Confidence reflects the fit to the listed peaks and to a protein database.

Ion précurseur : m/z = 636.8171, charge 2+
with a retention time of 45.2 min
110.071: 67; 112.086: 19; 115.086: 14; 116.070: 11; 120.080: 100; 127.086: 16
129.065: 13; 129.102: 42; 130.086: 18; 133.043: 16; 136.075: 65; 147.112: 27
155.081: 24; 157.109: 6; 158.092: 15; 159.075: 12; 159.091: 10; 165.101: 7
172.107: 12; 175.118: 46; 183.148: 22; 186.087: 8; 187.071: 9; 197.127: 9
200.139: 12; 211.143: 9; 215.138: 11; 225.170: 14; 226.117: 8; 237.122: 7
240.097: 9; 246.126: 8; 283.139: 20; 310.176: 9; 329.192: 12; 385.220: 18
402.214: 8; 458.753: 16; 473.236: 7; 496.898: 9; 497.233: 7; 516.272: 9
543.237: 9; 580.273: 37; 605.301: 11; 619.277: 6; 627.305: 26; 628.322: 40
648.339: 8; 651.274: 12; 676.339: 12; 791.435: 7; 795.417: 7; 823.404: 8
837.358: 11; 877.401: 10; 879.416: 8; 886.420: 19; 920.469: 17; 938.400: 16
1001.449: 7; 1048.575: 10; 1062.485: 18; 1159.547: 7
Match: IPGQFQEYYK, probability 90%
Molecular formula: C61H85N13O17
Calculated monoisotopic mass: 1271.6186 Da
Mass error: +0.8 ppm
Bonds covered: 6 of 9
Protein's organism: Homo sapiens
Precursor neutral mass: 1271.620 Da
Cleavage: one end was not made by the enzyme
Order not fixed by the main ion series: G3-Q4, F5-E7
Peak assignments:
  147.112 y1 +K
  310.176 y2 +Y
  473.236 y3 +Y
  877.401 y6 +FQE
  1062.485 y8 +GQ
  1159.547 y9 +P
  580.273 y9++
  211.143 b2 +IP
  129.102 y1-H2O
  130.086 y1-NH3
  183.148 a2
  283.139 int. PGQ
  120.080 F immonium
  136.075 Y immonium

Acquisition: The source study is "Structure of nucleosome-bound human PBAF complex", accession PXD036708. Sample from Homo sapiens. Experimental condition: strain: Expi293F; material: purified recombinant PBAF complex bound to acetylated nucleosome; treatment: DSS cross-linking with ADP-BeF3. Proteolysis: trypsin. The peptide ions were fragmented by HCD; the mass spectrometer was Q Exactive.